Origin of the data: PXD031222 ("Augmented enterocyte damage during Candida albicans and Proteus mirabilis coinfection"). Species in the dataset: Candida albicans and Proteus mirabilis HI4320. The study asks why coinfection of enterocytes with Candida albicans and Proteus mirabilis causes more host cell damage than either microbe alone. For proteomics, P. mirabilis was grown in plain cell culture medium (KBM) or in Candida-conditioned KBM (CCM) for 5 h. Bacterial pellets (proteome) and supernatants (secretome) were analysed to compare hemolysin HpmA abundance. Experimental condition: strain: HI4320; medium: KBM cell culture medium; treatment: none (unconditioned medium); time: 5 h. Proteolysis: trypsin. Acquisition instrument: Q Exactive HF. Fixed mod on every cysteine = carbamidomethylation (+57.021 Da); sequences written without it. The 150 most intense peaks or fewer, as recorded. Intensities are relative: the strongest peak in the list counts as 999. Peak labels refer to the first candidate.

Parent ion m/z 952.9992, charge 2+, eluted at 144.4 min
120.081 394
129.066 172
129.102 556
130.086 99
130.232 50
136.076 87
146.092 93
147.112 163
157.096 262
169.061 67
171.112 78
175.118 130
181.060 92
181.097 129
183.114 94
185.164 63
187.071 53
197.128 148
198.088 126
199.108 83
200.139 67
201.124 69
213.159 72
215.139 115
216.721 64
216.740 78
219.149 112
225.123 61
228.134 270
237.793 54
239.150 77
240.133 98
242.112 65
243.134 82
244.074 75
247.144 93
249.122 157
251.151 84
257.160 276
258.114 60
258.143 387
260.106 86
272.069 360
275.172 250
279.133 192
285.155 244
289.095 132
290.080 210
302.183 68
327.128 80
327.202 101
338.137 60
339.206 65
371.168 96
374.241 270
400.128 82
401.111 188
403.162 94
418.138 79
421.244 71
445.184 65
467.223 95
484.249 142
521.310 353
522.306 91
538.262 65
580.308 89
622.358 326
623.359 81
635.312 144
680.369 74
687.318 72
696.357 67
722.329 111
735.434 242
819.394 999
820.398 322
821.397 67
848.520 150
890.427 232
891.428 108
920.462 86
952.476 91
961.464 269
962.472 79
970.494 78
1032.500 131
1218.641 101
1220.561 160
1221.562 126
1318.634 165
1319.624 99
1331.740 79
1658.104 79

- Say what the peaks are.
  {"120.081": "imm. F", "129.102": "a2", "130.086": "y1-17", "147.112": "y1", "157.096": "b2", "257.160": "a3", "258.143": "y2-17", "275.172": "y2", "285.155": "b3", "371.168": "int. NQQ", "374.241": "y3", "400.128": "int. QCE-18", "403.162": "int. CEI", "418.138": "int. QCE", "445.184": "b4", "484.249": "int. INQQ", "521.310": "y4", "622.358": "y5", "623.359": "y5 isotope", "687.318": "b6", "735.434": "y6", "848.520": "y7", "1331.740": "y11"}

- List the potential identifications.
  * GVQCEINQQLLTFVQK | high, 99%
Apparently also in the isolation window: GNPTVEAEVHLEGGFVGMAAAPSGASTGSR, charge 3, m/z 952.79; its peaks: y1 175.118, y7 635.312, y9 819.394, y10 890.427, y11 961.464, y12 1032.500, y14 1220.561